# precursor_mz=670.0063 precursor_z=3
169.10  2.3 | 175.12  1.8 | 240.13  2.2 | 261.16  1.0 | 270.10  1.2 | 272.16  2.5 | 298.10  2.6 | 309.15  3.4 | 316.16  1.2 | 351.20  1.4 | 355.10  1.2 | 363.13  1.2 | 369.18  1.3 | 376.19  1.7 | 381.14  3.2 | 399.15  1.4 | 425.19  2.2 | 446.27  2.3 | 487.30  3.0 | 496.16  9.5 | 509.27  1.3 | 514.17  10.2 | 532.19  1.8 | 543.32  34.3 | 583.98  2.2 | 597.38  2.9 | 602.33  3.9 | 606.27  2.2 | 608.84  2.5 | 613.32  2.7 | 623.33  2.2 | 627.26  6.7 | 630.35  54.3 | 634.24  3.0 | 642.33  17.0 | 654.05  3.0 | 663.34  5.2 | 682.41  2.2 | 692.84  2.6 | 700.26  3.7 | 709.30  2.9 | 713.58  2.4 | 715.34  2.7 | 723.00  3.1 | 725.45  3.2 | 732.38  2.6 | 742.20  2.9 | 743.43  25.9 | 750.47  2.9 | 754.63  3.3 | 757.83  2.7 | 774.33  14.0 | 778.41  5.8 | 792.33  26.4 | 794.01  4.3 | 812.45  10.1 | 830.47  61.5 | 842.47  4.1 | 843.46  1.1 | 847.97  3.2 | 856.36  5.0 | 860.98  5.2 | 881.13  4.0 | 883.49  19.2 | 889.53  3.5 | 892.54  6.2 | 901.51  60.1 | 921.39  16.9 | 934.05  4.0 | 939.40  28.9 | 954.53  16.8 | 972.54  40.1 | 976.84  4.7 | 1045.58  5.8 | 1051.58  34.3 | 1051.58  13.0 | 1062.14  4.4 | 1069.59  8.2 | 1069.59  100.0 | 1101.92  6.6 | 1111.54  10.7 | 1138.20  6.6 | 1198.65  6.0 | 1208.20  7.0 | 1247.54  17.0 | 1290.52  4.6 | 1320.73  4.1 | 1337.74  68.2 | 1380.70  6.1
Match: EGETDLFFPAASLSPASLR (0.99)
PTMs: none
Elemental formula: C90H138N22O30
Precursor mass error: +1.1 ppm
Explained intensity: 64%
Species: Physcomitrium patens
Precursor neutral mass: 2006.997 Da
Fragment assignments: 1069.59 y11, 830.47 y8, 901.51 y9, 630.35 y6, 972.54 y10, 543.32 y5, 939.40 b8, 792.33 b7, 743.43 y7, 883.49 y9-H2O, 1247.54 b12-H2O, 921.39 b8-H2O, 954.53 y10-H2O, 774.33 b7-H2O, 1051.58 y11-H2O, 514.17 b5-H2O, 812.45 y8-H2O, 627.26 b6-H2O, 1198.65 y12-H2O, 613.32 y6-NH3, 298.10 b3-H2O, 272.16 y5^2, 608.84 y12^2, 169.10 internal PA, 446.27 y4, 240.13 internal PAA, 532.19 b5, 175.12 y1, 376.19 internal DLF, 399.15 b4-H2O, 316.16 internal FPA, 261.16 internal LF

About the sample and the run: The biological source of the sample is Physcomitrium patens. The protein sample was treated with trypsin for digestion. Mass spectrometer: LTQ Orbitrap Velos.